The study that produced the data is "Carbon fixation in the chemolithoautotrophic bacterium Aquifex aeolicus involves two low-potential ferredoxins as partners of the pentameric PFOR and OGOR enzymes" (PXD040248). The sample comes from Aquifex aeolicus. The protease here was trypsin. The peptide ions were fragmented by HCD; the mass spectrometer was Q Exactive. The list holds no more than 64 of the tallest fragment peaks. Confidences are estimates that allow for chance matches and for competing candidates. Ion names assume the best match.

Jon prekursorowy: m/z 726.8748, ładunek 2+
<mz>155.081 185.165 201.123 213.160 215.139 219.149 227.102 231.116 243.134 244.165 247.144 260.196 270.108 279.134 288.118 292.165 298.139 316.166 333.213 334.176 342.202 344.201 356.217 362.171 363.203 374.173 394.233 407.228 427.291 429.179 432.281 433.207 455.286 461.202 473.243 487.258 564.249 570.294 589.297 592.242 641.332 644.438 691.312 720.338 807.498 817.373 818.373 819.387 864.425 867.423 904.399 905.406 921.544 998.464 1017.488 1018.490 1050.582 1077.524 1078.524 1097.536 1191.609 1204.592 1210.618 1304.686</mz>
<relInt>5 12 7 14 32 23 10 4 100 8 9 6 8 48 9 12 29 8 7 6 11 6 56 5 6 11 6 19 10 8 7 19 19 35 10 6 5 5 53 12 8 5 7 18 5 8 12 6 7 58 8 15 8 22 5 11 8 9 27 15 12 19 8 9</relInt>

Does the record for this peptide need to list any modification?
None.

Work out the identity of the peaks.
m/z 279.13: y2+ +PY
m/z 407.23: y3+ +K
m/z 570.29: y4+ +Y
m/z 641.33: y5+ +A
m/z 867.42: y7+ +PE
m/z 998.46: y8+ +M
m/z 1097.54: y9+ +V
m/z 1210.62: y10+ +I
m/z 243.13: b2+ +LE
m/z 356.22: b3+ +I
m/z 455.29: b4+ +V
m/z 215.14: a2+
m/z 427.29: a4+
m/z 298.14: int PEA
m/z 342.20: int EIV
m/z 344.20: int IVM
m/z 363.20: int AYK
m/z 429.18: int MPEA
m/z 461.20: int PEAY
m/z 473.24: int EIVM
m/z 589.30: int PEAYK

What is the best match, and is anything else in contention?
LEIVMPEAYKPY (99%)